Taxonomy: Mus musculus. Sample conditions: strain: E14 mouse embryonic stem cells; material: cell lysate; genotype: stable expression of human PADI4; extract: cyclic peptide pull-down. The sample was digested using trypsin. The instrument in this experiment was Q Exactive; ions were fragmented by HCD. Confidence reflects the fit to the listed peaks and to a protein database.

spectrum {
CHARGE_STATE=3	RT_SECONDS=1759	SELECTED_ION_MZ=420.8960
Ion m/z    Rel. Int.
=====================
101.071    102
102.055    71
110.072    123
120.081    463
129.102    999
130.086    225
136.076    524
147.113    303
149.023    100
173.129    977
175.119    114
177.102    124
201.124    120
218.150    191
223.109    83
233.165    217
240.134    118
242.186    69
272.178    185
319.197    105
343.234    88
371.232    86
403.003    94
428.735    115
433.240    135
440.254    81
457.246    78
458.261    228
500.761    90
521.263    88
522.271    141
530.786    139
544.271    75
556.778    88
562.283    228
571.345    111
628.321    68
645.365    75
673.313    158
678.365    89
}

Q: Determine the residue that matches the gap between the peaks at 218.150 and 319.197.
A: The residue matching the gap of 101.047 is threonine (T), residue mass 101.048.

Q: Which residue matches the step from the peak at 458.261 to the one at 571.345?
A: The step is 113.084; leucine or isoleucine (L/I) has residue mass 113.084 and matches it.

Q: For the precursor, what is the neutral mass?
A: The calculation (m/z − 1.00728) × 3 returns 1259.666 Da.

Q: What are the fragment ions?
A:
129.102 y1-H2O
173.129 a2
147.113 y1
458.261 b4
562.283 y5
130.086 y1-NH3
218.150 y2
673.313 y6-NH3
522.271 b9^2+
530.786 y9^2+
433.240 y4
201.124 b2
571.345 b5
319.197 y3
101.071 immonium Q
371.232 internal LKE
440.254 b4-H2O
544.271 y5-H2O
102.055 immonium E
242.186 internal LK

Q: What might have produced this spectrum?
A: SLKEIQENTAK
Reliability: very strong, 99%

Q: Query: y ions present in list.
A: y1, y2, y3, y4, y5 and y9.

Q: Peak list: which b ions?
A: b2, b4, b5 and b9.